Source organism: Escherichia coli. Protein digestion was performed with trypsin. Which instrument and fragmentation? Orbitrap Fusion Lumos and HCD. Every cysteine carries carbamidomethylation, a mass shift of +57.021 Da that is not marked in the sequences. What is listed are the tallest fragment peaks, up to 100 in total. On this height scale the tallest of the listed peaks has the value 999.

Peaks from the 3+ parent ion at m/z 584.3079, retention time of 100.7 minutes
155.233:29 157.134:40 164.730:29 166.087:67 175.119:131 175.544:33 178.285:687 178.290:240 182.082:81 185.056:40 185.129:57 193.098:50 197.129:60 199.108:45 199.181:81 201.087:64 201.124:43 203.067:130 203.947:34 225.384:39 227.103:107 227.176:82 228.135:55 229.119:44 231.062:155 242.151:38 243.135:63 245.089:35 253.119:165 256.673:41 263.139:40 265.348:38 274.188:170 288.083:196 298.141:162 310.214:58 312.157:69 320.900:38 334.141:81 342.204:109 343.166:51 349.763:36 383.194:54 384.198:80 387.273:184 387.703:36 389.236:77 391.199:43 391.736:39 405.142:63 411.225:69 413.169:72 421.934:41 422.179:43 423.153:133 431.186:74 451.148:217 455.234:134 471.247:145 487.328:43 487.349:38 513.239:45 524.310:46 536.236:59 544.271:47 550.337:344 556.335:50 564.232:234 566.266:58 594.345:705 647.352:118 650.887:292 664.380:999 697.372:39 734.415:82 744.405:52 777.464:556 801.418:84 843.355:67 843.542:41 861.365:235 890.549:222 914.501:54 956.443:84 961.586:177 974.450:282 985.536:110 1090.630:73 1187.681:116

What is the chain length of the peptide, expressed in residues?
Peptide length = 15 residues.

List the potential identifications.
DDGYLPEALLNYLVR [0.99]

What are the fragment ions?
  175.119 y1+
  274.188 y2+
  387.273 y3+
  550.337 y4+
  664.380 y5+
  777.464 y6+
  389.236 y6++
  890.549 y7+
  961.586 y8+
  1090.630 y9+
  1187.681 y10+
  594.345 y10++
  650.887 y11++
  231.062 b2+
  288.083 b3+
  451.148 b4+
  564.232 b5+
  861.365 b8+
  974.450 b9+
  647.352 y5-NH3+
  843.355 b8-H2O+
  956.443 b9-H2O+
  203.067 a2+
  423.153 a4+
  536.236 a5+
  157.134 internal-AL-CO
  185.129 internal-AL
  199.108 internal-PE-CO
  199.181 internal-LL-CO
  201.087 internal-EA
  227.103 internal-PE
  227.176 internal-LL
  228.135 internal-LN
  298.141 internal-PEA
  391.199 internal-LNY
  411.225 internal-LPEA
  524.310 internal-PEALL

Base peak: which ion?
The peak at m/z 664.380 is y5+: the last 5 residues (NYLVR), charge 1+.

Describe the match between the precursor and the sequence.
From the calculated m/z, 584.3052, an error of +4.6 ppm follows.